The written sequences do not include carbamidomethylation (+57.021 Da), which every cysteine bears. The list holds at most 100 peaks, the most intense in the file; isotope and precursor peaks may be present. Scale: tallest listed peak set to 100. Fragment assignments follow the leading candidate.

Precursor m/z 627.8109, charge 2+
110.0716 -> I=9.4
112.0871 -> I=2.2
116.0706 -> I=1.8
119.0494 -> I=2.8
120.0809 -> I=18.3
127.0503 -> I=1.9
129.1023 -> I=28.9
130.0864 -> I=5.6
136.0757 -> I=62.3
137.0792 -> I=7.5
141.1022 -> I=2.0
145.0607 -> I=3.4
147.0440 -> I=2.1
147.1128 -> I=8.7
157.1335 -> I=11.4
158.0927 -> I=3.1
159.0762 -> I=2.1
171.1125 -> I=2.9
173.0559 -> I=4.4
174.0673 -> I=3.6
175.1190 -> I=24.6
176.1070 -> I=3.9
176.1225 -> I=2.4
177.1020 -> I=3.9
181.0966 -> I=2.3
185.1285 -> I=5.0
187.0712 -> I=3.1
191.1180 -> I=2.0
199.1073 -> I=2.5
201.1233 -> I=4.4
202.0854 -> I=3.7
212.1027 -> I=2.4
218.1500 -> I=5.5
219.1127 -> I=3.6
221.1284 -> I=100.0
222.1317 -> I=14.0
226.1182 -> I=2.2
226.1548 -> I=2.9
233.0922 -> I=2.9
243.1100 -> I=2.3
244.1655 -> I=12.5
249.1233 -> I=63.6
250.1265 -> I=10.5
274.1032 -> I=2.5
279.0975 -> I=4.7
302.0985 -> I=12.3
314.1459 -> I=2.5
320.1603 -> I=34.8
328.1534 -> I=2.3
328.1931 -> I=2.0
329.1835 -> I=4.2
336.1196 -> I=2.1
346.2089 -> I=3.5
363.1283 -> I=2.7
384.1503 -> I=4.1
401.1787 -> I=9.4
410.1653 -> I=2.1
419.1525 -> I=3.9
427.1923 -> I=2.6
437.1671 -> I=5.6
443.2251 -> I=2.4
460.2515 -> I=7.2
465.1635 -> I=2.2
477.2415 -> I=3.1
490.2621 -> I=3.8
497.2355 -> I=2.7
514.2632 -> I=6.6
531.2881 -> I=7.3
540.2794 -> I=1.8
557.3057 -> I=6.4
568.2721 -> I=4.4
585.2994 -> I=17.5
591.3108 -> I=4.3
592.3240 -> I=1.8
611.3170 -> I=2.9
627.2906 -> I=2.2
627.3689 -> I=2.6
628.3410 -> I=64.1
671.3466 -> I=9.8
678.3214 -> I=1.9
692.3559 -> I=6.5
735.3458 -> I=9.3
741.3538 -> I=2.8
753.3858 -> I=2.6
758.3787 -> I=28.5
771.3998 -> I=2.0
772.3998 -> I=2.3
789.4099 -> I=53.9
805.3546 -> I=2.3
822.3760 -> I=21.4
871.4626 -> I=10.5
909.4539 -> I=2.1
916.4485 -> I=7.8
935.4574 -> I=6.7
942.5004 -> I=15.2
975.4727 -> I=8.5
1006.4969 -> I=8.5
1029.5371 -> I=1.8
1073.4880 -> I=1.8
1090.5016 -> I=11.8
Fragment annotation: a2 at 221.1284, b2 at 249.1233, b3 at 320.1603, y1-H2O at 129.1023, y8-CH4SO at 758.3787, y8 at 822.3760, imm F at 120.0809, y10-CH4SO at 942.5004, a2 13C at 222.1317, b11-H2O at 1090.5016, internal AL-CO at 157.1335, b2 13C at 250.1265, y9-CH4SO at 871.4626, y7-CH4SO at 671.3466, y7 at 735.3458, y1 at 147.1128, y10 at 1006.4969, y5 at 531.2881, y4 at 460.2515, y9 at 935.4574, y5-NH3 at 514.2632, y1-NH3 at 130.0864, y2 at 218.1500, internal AL at 185.1285, y2-NH3 at 201.1233, y3-NH3 at 329.1835, internal FA at 219.1127, y3 at 346.2089, internal SG at 145.0607, internal ANQ at 314.1459, y4-NH3 at 443.2251, y8-NH3 at 805.3546, internal NQ at 243.1100, internal FA-CO at 191.1180, y6 at 678.3214, internal SG-H2O at 127.0503
Putative IDs:
  TFALSGM[Oxidation]ANQAK, almost certain
Mods: oxidation on M7 | Formula: C53H87N15O18S | Intensity explained: 52% | Cleavages seen: 10 of 11 | Measured neutral mass: 1253.607 Da | Termini: one end was not made by the enzyme

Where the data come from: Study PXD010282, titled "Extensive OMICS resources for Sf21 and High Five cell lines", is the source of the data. Species in the dataset: Spodoptera frugiperda and Trichoplusia ni. Experimental condition: strain: Sf21; material: cells; extract: tryptic peptides, high pH reversed-phase prefractionated; method: MaxQuant Andromeda peak list, HCD FTMS. The digesting enzyme was trypsin. Where isotope peaks gave a fragment's charge, it was converted to its singly charged m/z.